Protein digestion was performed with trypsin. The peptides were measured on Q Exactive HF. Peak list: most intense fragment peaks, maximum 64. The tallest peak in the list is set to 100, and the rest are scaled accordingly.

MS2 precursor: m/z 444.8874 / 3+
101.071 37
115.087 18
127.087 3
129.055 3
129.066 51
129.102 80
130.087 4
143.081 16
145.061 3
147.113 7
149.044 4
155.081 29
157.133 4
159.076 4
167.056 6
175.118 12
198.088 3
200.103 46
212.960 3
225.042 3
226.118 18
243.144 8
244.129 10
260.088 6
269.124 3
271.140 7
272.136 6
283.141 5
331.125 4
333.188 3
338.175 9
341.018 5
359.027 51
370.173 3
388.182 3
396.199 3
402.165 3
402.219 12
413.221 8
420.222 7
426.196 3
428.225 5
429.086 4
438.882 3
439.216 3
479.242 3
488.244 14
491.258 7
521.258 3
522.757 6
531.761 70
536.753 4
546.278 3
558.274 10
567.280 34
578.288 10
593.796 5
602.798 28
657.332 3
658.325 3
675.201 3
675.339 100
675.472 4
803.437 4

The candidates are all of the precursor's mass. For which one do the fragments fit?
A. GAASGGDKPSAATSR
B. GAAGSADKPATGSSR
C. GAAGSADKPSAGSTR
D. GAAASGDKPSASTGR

GAAASGDKPSASTGR, option D.

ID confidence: very strong
Peaks accounted for:
y1	175.118
y3	333.188
y4	420.222
y5	491.258
y6	578.288
y7	675.339
y7++	338.175
y8	803.437
y8++	402.219
y10++	488.244
y11++	531.761
y12++	567.280
y13++	602.798
b2	129.066
b3	200.103
b4	271.140
y7-H2O	657.332
y10-H2O++	479.242
y11-H2O++	522.757
y12-H2O++	558.274
y13-H2O++	593.796
a2	101.071
a4	243.144
precursor-H2O+++	438.882
precursor-NH3+++	439.216
int AA-CO	115.087
int AA	143.081
int SG	145.061
int AS	159.076
int DK	244.129
int SGD	260.088
int ASGD	331.125
int SGDK	388.182